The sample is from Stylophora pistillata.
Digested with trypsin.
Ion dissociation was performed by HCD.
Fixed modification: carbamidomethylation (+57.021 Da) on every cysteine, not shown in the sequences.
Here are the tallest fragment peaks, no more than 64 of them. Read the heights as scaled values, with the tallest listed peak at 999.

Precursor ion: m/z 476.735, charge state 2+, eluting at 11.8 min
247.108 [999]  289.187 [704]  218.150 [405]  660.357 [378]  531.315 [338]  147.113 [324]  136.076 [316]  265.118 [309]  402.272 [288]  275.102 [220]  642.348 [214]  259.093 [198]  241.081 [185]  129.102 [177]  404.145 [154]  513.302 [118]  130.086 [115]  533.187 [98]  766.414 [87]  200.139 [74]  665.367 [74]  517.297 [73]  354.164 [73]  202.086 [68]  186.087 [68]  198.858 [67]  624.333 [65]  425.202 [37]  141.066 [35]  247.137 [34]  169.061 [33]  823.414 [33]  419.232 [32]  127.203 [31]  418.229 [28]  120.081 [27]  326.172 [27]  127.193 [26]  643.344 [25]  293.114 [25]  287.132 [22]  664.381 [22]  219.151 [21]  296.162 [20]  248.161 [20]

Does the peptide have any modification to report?
No, none to report.

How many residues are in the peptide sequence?
8 residues.

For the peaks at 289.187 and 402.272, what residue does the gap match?
The peaks are 113.085 apart, matching leucine or isoleucine (L/I) with residue mass 113.084.

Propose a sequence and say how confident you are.
EYEEIAAK (confident, 99%)

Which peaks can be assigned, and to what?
{"y3": 289.19, "y2": 218.15, "y6": 660.36, "y5": 531.32, "y1": 147.11, "Y immonium": 136.08, "a2": 265.12, "y4": 402.27, "b2-H2O": 275.10, "y6-H2O": 642.35, "int. EE": 259.09, "int. EE-H2O": 241.08, "y1-H2O": 129.10, "b3-H2O": 404.15, "y5-H2O": 513.30, "y1-NH3": 130.09, "b4-H2O": 533.19, "y2-H2O": 200.14, "y7": 823.41, "b2": 293.11}

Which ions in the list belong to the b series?
b2.

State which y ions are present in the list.
y1, y2, y3, y4, y5, y6 and y7.

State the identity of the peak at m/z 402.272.
Ion y4 is the peak at m/z 402.272: the last 4 residues (IAAK), charge 1+.

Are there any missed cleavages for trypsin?
No missed cleavages.